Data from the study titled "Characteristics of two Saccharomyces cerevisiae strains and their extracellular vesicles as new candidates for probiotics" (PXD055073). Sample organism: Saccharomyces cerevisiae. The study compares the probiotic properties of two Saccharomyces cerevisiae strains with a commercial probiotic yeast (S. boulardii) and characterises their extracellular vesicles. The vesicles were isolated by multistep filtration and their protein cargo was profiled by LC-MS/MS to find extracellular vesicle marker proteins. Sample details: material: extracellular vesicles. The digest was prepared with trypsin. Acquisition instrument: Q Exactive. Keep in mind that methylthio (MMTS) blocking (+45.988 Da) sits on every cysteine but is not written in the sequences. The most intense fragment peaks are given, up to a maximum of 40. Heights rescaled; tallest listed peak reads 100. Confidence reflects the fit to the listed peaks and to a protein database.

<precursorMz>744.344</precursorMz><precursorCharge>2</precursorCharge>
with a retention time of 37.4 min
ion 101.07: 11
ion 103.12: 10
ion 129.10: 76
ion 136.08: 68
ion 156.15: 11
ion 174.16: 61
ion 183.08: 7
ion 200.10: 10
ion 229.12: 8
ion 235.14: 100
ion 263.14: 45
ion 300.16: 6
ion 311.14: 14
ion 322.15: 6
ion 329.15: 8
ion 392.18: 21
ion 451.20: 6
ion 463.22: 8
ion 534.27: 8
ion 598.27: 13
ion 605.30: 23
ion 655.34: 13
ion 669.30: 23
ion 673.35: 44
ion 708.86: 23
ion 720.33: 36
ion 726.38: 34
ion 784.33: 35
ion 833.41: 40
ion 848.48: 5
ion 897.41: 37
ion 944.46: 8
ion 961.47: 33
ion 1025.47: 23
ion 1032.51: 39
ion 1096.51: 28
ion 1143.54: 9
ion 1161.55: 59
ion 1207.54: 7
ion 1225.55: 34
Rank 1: YVEAQLDAFEM[Oxidation]R, probability 0.99
Mods: oxidation on M11 | Chemical formula: C65H98N16O22S | Monoisotopic mass: 1486.6762 Da | Intensity explained: 71% | Bond coverage: 9 of 11 | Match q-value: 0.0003 | Protein's organism: Saccharomyces cerevisiae | Observed mass: 1486.673 Da
Fragment matches:
ion 101.07: 11 (Q immonium)
ion 103.12: 10 (?)
ion 129.10: 76 (?)
ion 136.08: 68 (Y immonium)
ion 156.15: 11 (?)
ion 174.16: 61 (?)
ion 183.08: 7 (?)
ion 200.10: 10 (AQ internal)
ion 229.12: 8 (VE internal)
ion 235.14: 100 (a2)
ion 263.14: 45 (b2)
ion 300.16: 6 (?)
ion 311.14: 14 (EAQ-H2O internal)
ion 322.15: 6 (y2)
ion 329.15: 8 (EAQ internal)
ion 392.18: 21 (b3)
ion 451.20: 6 (y3)
ion 463.22: 8 (b4)
ion 534.27: 8 (y4-CH4SO)
ion 598.27: 13 (y4)
ion 605.30: 23 (y5-CH4SO)
ion 655.34: 13 (?)
ion 669.30: 23 (y5)
ion 673.35: 44 (?)
ion 708.86: 23 (?)
ion 720.33: 36 (y6-CH4SO)
ion 726.38: 34 (?)
ion 784.33: 35 (y6)
ion 833.41: 40 (y7-CH4SO)
ion 848.48: 5 (?)
ion 897.41: 37 (y7)
ion 944.46: 8 (?)
ion 961.47: 33 (y8-CH4SO)
ion 1025.47: 23 (y8)
ion 1032.51: 39 (y9-CH4SO)
ion 1096.51: 28 (y9)
ion 1143.54: 9 (?)
ion 1161.55: 59 (y10-CH4SO)
ion 1207.54: 7 (y10-H2O)
ion 1225.55: 34 (y10)